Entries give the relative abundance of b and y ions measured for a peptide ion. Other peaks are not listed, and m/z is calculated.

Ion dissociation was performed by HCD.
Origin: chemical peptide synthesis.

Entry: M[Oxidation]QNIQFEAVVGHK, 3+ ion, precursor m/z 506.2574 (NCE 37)
147.113 [189] = y1
220.634 [19] = y4 2+
270.169 [37] = y5 2+
276.101 [627] = b2
284.172 [436] = y2
305.687 [41] = y6 2+
341.193 [780] = y3
370.208 [14] = y7 2+
390.144 [742] = b3
440.262 [920] = y4
443.743 [21] = y8 2+
503.228 [999] = b4
539.330 [428] = y5
610.367 [801] = y6
631.287 [391] = b5
739.410 [320] = y7
778.355 [105] = b6
886.478 [256] = y8
907.398 [23] = b7
1014.537 [22] = y9

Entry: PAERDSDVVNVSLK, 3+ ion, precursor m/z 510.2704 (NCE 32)
147.113 [324] = y1
169.097 [99] = b2
227.624 [12] = b4 2+
260.197 [192] = y2
280.674 [5] = y5 2+
285.138 [78] = b5 2+
298.140 [12] = b3
328.654 [29] = b6 2+
330.208 [27] = y6 2+
347.229 [313] = y3
386.167 [999] = b7 2+
435.701 [245] = b8 2+
446.297 [151] = y4
454.241 [12] = b4
485.235 [122] = b9 2+
542.257 [294] = b10 2+
560.340 [481] = y5
569.268 [35] = b5
591.791 [34] = b11 2+
616.336 [43] = y11 2+
635.307 [18] = b12 2+
656.300 [24] = b6
659.409 [358] = y6
680.857 [271] = y12 2+
716.376 [888] = y13 2+
758.477 [104] = y7
771.327 [671] = b7
870.395 [439] = b8
960.536 [16] = y9
969.464 [136] = b9
1075.563 [9] = y10
1083.506 [93] = b10
1269.607 [11] = b12

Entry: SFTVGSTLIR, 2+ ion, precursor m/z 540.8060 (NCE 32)
175.119 [58] = y1
235.108 [248] = b2
288.203 [21] = y2
336.155 [142] = b3
373.232 [9] = y7 2+
401.287 [19] = y3
423.756 [3] = y8 2+
435.224 [3] = b4
492.245 [4] = b5
502.335 [47] = y4
589.367 [120] = y5
646.388 [999] = y6
745.457 [367] = y7
846.504 [518] = y8
993.573 [3] = y9

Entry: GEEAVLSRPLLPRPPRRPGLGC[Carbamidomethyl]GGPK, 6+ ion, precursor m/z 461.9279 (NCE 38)
147.113 [560] = y1
187.071 [999] = b2
244.166 [708] = y2
301.187 [233] = y3
358.208 [139] = y4
421.713 [93] = y9 2+
534.632 [154] = y15 3+
572.326 [115] = y16 3+
575.261 [147] = y6
642.372 [750] = y18 3+
642.378 [750] = b17 3+
674.729 [828] = b18 3+
674.867 [368] = y13 2+
842.419 [215] = y9
842.437 [215] = b8

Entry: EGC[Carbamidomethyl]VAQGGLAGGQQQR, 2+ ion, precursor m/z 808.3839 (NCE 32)
175.119 [138] = y1
187.071 [45] = b2
303.178 [66] = y2
347.102 [606] = b3
431.236 [99] = y3
446.170 [81] = b4
517.208 [94] = b5
559.295 [53] = y4
616.316 [124] = y5
645.266 [36] = b6
673.338 [572] = y6
744.375 [539] = y7
857.459 [134] = y8
872.393 [27] = b9
914.480 [272] = y9
971.502 [999] = y10
1099.560 [515] = y11
1170.597 [523] = y12
1269.666 [59] = y13

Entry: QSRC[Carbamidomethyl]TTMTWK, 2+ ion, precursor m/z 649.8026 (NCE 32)
147.113 [999] = y1
333.192 [541] = y2
372.199 [118] = b3
434.240 [171] = y3
734.325 [126] = b6
865.365 [298] = b7
966.413 [939] = b8
1152.492 [247] = b9

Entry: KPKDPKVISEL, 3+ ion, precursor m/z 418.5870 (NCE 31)
132.102 [999] = y1
226.155 [365] = b2
347.716 [88] = b6 2+
354.250 [59] = b3
397.250 [90] = b7 2+
453.792 [89] = b8 2+
469.277 [445] = b4
497.308 [85] = b9 2+
561.830 [53] = b10 2+
566.330 [76] = b5
694.425 [103] = b6
793.493 [143] = b7
906.577 [51] = b8